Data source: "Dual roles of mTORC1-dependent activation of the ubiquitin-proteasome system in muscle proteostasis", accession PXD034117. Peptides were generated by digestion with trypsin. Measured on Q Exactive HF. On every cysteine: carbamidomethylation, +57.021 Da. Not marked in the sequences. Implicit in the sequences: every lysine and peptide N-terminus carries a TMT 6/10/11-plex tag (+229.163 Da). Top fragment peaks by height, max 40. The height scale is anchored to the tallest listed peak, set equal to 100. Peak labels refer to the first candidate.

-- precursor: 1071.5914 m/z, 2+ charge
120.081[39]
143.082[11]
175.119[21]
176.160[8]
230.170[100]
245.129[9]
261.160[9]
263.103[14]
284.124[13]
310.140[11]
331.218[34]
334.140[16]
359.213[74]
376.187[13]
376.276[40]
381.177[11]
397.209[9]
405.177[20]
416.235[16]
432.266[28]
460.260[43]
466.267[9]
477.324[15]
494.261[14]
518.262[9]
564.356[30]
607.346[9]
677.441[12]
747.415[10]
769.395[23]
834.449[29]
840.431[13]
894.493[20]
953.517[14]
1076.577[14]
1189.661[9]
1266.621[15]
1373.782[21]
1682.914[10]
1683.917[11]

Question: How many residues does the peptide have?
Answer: Residue count: 17.

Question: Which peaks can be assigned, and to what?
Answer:
175.119	y1
747.415	y6
834.449	y7
1076.577	y9
1189.661	y10
1373.782	y12
1682.914	y15
359.213	b1
460.260	b2
769.395	b5
840.431	b6
953.517	b7
331.218	a1
432.266	a2
245.129	PF internal
284.124	PDA internal
310.140	PPD internal
381.177	PPDA internal
397.209	PDAL internal
494.261	PPDAL internal
607.346	PPDALI internal
120.081	immonium F
230.170	whole tag
1683.917	y15 isotope

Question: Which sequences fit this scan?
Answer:
1. ETPPDALILESPFTNIR 99%

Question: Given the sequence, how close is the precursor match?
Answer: m/z calculated: 1071.5858. Resulting error: +5.2 ppm.